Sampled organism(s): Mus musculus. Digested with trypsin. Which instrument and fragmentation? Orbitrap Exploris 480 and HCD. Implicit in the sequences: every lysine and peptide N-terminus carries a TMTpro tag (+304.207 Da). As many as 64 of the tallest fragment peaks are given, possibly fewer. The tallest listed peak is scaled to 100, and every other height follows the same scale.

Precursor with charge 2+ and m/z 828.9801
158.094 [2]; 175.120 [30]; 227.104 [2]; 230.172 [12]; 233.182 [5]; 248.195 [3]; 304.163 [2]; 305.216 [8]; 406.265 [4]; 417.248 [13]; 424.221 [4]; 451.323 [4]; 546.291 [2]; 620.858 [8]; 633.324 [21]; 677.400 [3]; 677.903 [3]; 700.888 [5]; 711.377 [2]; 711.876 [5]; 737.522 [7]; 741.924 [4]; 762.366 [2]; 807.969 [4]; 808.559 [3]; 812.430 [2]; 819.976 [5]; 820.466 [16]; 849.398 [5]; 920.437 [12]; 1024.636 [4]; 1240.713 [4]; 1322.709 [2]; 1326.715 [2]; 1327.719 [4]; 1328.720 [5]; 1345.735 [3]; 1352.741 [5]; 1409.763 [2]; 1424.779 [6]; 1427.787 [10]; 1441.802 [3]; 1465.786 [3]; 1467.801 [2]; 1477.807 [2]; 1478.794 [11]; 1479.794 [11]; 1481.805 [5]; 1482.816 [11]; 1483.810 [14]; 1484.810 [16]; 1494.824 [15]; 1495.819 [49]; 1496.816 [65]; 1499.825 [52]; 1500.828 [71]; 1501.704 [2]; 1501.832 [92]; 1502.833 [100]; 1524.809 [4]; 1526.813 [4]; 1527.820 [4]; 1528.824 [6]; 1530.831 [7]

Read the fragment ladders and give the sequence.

For precursor m/z 828.9801 and charge 2+: neutral mass 1655.946 Da.

y series, C-terminal residue first, counted from water plus a proton (19.018):
y1 175.120: +156.102 = R
y2 304.163: +129.043 = E
y3 417.248: +113.085 = L/I
y4 546.291: +129.043 = E
y5 633.324: +87.033 = S
y6 762.366: +129.042 = E
y7 849.398: +87.032 = S
y8 920.437: +71.039 = A
Delta (MH+ - last y): 736.52 = K(+304.21) with the terminal +304.21

b series, read from the N-terminus, beginning at a proton (1.007):
b1 737.522: +736.515 = K(+304.21) with the terminal +304.21
b2 808.559: +71.037 = A
b4 1024.636: +216.077 = possibly C + L/I, or D + T, or E + S
b6 1240.713: +216.077 = possibly C + L/I, or D + T, or E + S
From the last b ion to the whole peptide (MH+, less water): 398.23 = unidentified residues

The matched sequence, KASESELER, has a theoretical mass of 1655.934 Da. Telling L from I takes more than these masses.

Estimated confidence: 99%
Matched peaks: 175.120 [y1+]; 304.163 [y2+]; 417.248 [y3+]; 546.291 [y4+]; 633.324 [y5+]; 762.366 [y6+]; 849.398 [y7+]; 920.437 [y8+]; 737.522 [b1+]; 808.559 [b2+]; 1024.636 [b4+]; 1240.713 [b6+]; 620.858 [b6++]; 677.400 [b7++]; 741.924 [b8++]; 158.094 [y1-NH3+]; 819.976 [precursor-H2O++]; 820.466 [precursor-NH3++]; 305.216 [whole tag]; 677.903 [b7++ isotope]